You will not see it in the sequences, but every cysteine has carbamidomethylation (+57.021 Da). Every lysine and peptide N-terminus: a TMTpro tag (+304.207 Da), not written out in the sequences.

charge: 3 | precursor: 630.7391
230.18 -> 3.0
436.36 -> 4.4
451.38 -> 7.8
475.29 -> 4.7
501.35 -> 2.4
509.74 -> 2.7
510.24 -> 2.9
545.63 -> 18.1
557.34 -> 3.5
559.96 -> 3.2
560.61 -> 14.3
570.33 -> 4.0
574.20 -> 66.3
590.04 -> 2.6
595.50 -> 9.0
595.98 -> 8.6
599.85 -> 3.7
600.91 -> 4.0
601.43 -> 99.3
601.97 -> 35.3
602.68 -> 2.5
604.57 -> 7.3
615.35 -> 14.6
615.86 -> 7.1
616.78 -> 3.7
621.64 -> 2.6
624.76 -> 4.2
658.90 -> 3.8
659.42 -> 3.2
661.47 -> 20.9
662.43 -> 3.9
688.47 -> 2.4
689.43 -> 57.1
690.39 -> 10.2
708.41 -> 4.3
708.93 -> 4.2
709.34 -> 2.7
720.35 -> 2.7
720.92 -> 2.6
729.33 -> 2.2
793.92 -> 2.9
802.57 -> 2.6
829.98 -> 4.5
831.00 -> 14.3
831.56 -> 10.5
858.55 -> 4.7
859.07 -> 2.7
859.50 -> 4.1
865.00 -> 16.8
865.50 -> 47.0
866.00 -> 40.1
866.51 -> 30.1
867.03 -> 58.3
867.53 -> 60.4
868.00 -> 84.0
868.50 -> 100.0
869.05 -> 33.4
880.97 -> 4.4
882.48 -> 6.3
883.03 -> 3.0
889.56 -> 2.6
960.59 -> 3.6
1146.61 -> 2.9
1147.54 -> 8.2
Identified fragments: [(451.38, "y1+"), (661.47, "y3+"), (501.35, "y6++"), (601.43, "y8++"), (658.90, "y9++"), (708.41, "y10++"), (475.29, "b2+"), (574.20, "b3+"), (689.43, "b4+"), (802.57, "b5+"), (889.56, "b6+"), (960.59, "b7+"), (615.35, "b9++"), (662.43, "y3+ isotope"), (690.39, "b4+ isotope")]
Sequence: GLVDLSAIRPLK [very strong, 99%]
Modifications: only the fixed ones
Precursor error: -0.2 ppm
Cleavages seen: 8 of 11
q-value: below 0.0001
Protein match: Phosphomannomutase (KY5_3193c, A0A291Q924)
Position in protein: 164-175
Taxon: Streptomyces formicae
Observed mass: 1889.195 Da
Stretches of unproven order: G1-L2, I8-R9, P10-L11

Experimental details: The sample material stems from Streptomyces formicae. Sample conditions: material: whole-cell biomass; medium: SFM agar; time: 5 days growth. The proteins had been digested by trypsin. Instrument: Orbitrap Eclipse (fragmentation by CID). Fragment tolerance: 0.5 m/z.